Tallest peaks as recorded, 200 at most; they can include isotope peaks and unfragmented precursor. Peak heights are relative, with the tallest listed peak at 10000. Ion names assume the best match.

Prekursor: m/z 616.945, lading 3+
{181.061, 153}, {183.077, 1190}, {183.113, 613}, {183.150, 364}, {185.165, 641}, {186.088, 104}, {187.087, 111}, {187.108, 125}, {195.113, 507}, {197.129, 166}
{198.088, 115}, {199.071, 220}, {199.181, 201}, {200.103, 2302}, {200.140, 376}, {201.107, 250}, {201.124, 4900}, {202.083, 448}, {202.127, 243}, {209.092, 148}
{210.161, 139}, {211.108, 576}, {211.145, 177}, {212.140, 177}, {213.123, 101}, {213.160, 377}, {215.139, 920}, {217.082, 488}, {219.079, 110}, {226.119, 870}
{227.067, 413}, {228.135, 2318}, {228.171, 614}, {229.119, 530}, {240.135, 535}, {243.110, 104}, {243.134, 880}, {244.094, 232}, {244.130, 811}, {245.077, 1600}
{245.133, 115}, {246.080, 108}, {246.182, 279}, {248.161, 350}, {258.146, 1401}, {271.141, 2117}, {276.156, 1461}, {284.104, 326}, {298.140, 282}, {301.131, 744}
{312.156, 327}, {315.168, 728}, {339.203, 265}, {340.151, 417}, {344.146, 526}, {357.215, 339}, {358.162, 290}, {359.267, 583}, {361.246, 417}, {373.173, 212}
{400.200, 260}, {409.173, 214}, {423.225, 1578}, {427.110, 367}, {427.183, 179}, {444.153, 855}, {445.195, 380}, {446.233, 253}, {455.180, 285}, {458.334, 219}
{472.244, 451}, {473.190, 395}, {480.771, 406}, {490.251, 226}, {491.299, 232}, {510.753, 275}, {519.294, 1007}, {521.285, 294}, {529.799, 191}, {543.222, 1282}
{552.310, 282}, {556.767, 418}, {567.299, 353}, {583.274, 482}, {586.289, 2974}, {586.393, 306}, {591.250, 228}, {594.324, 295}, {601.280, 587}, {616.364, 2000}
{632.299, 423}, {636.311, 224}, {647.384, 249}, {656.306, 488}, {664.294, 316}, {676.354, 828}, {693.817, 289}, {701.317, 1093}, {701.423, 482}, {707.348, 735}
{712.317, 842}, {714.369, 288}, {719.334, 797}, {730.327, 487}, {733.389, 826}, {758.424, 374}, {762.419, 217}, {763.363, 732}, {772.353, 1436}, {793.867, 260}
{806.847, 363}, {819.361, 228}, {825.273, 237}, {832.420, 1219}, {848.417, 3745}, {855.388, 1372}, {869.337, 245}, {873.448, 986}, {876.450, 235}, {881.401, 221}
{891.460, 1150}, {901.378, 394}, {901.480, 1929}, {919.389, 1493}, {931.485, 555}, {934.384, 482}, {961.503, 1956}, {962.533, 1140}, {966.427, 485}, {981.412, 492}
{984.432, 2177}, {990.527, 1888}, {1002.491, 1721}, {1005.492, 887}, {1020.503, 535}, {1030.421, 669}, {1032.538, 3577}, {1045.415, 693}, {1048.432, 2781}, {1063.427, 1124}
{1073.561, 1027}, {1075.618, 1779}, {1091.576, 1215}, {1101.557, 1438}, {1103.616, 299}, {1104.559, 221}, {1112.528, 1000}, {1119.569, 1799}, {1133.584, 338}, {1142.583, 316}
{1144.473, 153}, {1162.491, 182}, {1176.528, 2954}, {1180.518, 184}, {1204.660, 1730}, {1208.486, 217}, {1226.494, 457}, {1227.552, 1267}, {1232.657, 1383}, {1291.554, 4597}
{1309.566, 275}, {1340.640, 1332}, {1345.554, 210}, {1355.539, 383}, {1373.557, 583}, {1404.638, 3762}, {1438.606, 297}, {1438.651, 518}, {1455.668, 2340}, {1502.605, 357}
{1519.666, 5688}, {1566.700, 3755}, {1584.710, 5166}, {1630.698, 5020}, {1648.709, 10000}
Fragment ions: y2 = 276.16 | y3 = 423.23 | y4 = 586.29 | y5 = 701.32 | y6 = 772.35 | y7 = 919.39 | y8 = 1048.43 | y9 = 1176.53 | y10 = 1291.55 | y11 = 1404.64 | y12 = 1519.67 | y13 = 1648.71 | y14++ = 881.40 | b2 = 201.12 | b4 = 445.20 | y2-H2O = 258.15 | y7-CH4SO = 855.39 | y7-H2O = 901.38 | y8-CH4SO = 984.43 | y8-H2O = 1030.42 | y9-CH4SO = 1112.53 | y10-CH4SO = 1227.55 | y11-CH4SO = 1340.64 | y11-H2O++ = 693.82 | y12-CH4SO = 1455.67 | y13-CH4SO = 1584.71 | y13-H2O = 1630.70 | b2-H2O = 183.11 | b3-H2O = 312.16 | b4-H2O = 427.18 | internal-LED-H2O = 340.15 | internal-DLD = 344.15 | internal-LDK = 357.22 | internal-LED = 358.16 | internal-DKE = 373.17 | internal-DLDK = 472.24 | internal-EDLD = 473.19 | b2 iso1 = 202.13
Candidate: SLEDLDKEM[+15.9949]ADYFEK
Estimated probability: 0.99
Not ruled out: none close
PTMs: oxidation on M9; Chemical formula: C80H121N17O31S; Calculated mass: 1847.8135 Da; Bonds covered: 13 of 14; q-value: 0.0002; From protein: RNA annealing protein YRA1 (YRA1, Q12159); Position in protein: 211-225; Organism: Saccharomyces cerevisiae; Order not fixed by the main ion series: E14-K15

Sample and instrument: Sample: Saccharomyces cerevisiae. Sample conditions: material: affinity pull-down eluate. The enzyme used for digestion was trypsin. The data come from Orbitrap Fusion Lumos. Fragments with a clear isotope pattern were recalculated as singly charged ions.